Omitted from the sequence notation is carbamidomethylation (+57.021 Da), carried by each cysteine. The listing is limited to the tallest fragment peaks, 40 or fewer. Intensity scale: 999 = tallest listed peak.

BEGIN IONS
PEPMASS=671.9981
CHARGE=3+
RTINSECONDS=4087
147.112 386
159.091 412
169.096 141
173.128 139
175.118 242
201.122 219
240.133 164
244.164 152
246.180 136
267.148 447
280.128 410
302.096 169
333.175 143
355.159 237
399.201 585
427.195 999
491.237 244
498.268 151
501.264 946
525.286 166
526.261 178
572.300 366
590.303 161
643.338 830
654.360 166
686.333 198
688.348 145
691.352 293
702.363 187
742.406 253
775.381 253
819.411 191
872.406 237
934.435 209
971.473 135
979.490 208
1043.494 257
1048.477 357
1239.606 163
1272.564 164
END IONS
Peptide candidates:
* VKEEAEWVGDEVAAPAADK, probability 99%
Theoretical neutral mass: 2012.9691 Da
Intensity explained: 45%
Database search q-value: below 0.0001
Protein match: ATP-binding cassette sub-family F member 1 (ABCF1, A0A671U290)
Location: 5-23
Measured neutral mass: 2012.972 Da
Order not fixed by the main ion series: V1-E6, G9-E11, P15-A16, A17-D18
Peak assignments: [(147.112, "y1"), (159.091, "imm. W"), (240.133, "internal-AAP"), (302.096, "internal-GDE"), (333.175, "y3"), (355.159, "internal-PAAD"), (501.264, "y5"), (572.300, "y6"), (643.338, "y7"), (686.333, "b6"), (742.406, "y8"), (872.406, "b7"), (934.435, "b18²⁺"), (971.473, "b8"), (1043.494, "y11"), (1272.564, "b11")]

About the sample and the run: Material from Sparus aurata was analysed. Conditions of this sample: material: skin mucus; treatment: hypoxia. The proteins had been digested by trypsin. MS/MS acquired on Q Exactive.